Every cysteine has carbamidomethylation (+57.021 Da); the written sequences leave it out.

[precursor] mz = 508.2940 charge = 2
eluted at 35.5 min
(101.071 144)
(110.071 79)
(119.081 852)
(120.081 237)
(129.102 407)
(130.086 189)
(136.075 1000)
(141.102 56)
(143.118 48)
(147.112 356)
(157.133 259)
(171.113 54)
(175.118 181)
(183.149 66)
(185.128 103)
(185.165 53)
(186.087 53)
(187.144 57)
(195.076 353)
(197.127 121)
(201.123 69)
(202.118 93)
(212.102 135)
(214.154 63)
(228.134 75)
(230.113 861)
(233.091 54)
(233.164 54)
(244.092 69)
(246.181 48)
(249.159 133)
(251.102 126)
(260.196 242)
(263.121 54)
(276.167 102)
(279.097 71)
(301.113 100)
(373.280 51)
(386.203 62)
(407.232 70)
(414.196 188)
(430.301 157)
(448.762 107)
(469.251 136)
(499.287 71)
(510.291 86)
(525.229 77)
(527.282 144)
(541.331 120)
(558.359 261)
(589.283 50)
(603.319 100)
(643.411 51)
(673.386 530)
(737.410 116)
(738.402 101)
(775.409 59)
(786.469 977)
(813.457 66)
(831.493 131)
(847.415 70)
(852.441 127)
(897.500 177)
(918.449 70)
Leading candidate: TQLDQGLLK (confidence 0.99)
Molecular formula: C44H78N12O15 | Theoretical neutral mass: 1014.5710 Da | Mass error: +2.4 ppm | Matched intensity: 47% | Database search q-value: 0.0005 | Source protein: Hemicentin-1-like (LOC116305919, A0A6P8IWL0) | Location: 905-913 | Neutral mass: 1014.573 Da
What each peak is: 786.469 (y7); 230.113 (b2); 673.386 (y6); 129.102 (y1-18); 147.112 (y1); 558.359 (y5); 260.196 (y2); 130.086 (y1-17); 414.196 (int(LDQG)); 897.500 (y8-17); 430.301 (y4); 101.071 (imm. Q); 212.102 (b2-18); 852.441 (b8-17); 541.331 (y5-17); 448.762 (y8-18^2); 301.113 (int(DQG)); 202.118 (a2); 499.287 (precursor-18^2); 373.280 (y3)

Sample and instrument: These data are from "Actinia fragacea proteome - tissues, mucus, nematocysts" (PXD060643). The sample was taken from Actinia fragacea. Recorded for this sample: material: nematocysts; extract: SDT buffer protein extract, trypsin digest. Proteins were cut into peptides with trypsin. Spectrometer: Q Exactive HF.